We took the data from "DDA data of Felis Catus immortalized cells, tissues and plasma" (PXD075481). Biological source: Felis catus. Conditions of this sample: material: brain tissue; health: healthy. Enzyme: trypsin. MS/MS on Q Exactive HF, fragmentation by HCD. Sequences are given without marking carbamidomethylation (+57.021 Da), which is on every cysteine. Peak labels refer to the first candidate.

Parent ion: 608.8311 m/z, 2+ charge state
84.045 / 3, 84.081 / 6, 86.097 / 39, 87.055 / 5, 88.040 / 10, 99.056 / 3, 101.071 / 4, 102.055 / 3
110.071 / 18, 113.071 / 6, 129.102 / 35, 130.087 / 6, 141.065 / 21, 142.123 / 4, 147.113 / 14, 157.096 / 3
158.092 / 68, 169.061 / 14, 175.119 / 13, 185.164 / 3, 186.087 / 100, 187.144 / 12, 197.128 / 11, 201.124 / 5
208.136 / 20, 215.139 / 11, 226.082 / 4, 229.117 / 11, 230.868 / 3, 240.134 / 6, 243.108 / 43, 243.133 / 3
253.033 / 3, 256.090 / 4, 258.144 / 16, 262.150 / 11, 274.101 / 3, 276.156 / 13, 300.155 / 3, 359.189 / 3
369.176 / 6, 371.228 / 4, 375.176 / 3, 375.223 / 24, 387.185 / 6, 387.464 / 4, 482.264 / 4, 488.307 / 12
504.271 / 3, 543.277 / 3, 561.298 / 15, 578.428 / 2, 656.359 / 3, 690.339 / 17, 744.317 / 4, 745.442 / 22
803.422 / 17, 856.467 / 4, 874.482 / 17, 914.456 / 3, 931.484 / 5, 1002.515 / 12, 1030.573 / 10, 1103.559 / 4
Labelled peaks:
84.045 imm E-H2O
86.097 imm L/I
101.071 imm Q
102.055 imm E
158.092 y1-NH3
175.119 y1
187.144 a2
197.128 b2-H2O
215.139 b2
262.150 y2
300.155 internal LEG
387.185 internal GLES
504.271 y4
543.277 y10-H2O²⁺
561.298 y5
656.359 b6
690.339 y6
803.422 y7
914.456 y8-NH3
931.484 y8
1002.515 y9
1103.559 y10
Best match: ITAQLEGLESR
How sure: confident
Other possibilities: none
Monoisotopic mass: 1215.6459 Da | Error: +1.4 ppm | Species: Felis catus | Residues the ladder does not order: L8-E9
Probable second peptide in the scan: NAGVEGSLIVEK/2 at m/z 608.33, with y1 147.113, b2 186.087, b3 243.108, y2 276.156, y3 375.223, y4 488.307, y7 745.442, y8 874.482, y10 1030.573